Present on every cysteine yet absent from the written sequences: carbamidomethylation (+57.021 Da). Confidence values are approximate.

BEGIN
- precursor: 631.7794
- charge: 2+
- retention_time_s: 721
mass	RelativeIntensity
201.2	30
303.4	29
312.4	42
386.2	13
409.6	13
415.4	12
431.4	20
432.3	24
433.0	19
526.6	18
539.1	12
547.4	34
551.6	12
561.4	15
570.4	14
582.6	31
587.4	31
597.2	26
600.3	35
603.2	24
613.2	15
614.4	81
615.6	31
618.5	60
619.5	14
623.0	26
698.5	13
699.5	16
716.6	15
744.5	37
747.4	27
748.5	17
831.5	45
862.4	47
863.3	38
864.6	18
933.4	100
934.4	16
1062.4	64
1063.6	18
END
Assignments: {"y3 +AGR": 303.4, "y4 +E": 432.3, "y5 +D": 547.4, "y6 +A": 618.5, "y7 +E": 747.4, "y8 +D": 862.4, "y9 +A": 933.4, "y10 +E": 1062.4, "y11 2+ +T": 582.6, "b2 +VT": 201.2, "b7": 716.6, "b8 +D": 831.5, "y4-NH3": 415.4, "b7-H2O": 698.5, "p-H2O 2+": 623.0, "y6 isotope": 619.5, "y9 isotope": 934.4, "y10 isotope": 1063.6}
Peptide candidates:
  VTEADEADEAGR, probability 99%
Modified residues: none; Chemical formula: C49H79N15O24; Theoretical neutral mass: 1261.5422 Da; Intensity explained: 52%; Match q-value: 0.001; Organism: Streptomyces lividans; Residues the ladder does not order: A10-R12

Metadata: Material from Streptomyces lividans TK24 was analysed. The protein sample was treated with trypsin for digestion. Fragmentation = CID. Fragment masses are of low resolution, good to about 0.5 m/z.